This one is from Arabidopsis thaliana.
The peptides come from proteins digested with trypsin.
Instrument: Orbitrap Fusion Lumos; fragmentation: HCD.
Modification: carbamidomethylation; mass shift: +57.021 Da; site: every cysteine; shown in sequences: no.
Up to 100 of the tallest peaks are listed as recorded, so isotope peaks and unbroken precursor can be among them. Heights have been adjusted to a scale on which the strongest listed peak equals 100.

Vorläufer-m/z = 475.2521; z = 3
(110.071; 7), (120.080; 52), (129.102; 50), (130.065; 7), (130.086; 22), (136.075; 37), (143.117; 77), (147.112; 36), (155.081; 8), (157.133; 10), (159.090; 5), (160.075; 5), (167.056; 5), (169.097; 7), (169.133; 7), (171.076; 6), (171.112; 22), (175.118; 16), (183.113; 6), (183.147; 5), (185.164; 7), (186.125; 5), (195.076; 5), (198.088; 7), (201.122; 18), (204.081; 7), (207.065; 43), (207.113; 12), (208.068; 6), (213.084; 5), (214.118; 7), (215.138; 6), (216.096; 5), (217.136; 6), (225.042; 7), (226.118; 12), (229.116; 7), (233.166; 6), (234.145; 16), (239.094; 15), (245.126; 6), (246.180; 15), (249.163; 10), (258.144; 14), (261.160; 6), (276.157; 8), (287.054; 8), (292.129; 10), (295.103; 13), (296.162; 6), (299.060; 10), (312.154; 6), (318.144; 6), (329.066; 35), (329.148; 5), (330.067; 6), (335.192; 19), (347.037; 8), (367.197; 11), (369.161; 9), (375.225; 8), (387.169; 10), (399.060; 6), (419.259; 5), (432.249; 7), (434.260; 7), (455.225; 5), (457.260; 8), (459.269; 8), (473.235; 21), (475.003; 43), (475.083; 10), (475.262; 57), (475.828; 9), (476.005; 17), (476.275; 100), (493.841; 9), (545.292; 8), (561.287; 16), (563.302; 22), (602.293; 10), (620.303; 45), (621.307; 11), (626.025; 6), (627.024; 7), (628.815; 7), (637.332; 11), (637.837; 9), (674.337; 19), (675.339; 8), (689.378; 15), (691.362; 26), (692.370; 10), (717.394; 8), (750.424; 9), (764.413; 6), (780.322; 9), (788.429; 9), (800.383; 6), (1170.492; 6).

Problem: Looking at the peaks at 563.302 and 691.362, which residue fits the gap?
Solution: A gap of 128.060 fits glutamine (Q), residue mass 128.059.

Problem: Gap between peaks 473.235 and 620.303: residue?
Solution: The distance between the peaks is 147.068, which fits the residue mass of phenylalanine (F), 147.068.

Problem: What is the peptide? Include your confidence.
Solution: KGTADFLQEVTSK
Confidence: 0.99

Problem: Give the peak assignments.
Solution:
m/z 120.080: F immonium
m/z 129.102: y1-18
m/z 130.086: y1-17
m/z 147.112: y1
m/z 169.097: b2-17
m/z 186.125: b2
m/z 234.145: y2
m/z 335.192: y3
m/z 367.197: b7^2
m/z 434.260: y4
m/z 455.225: b5-18
m/z 473.235: b5
m/z 563.302: y5
m/z 602.293: b6-18
m/z 620.303: b6
m/z 621.307: b6 M+1
m/z 674.337: y6-17
m/z 675.339: y6-17 M+1
m/z 691.362: y6
m/z 692.370: y6 M+1

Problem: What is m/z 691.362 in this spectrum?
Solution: That peak, m/z 691.362, is y6: the last 6 residues (QEVTSK), charge 1+.

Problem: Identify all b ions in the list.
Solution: b2, b5, b6 and b7.

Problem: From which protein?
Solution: ABC transporter G family member 35 (ABCG35, Q7PC86), residues 444 to 456 (shared; other genes: 5).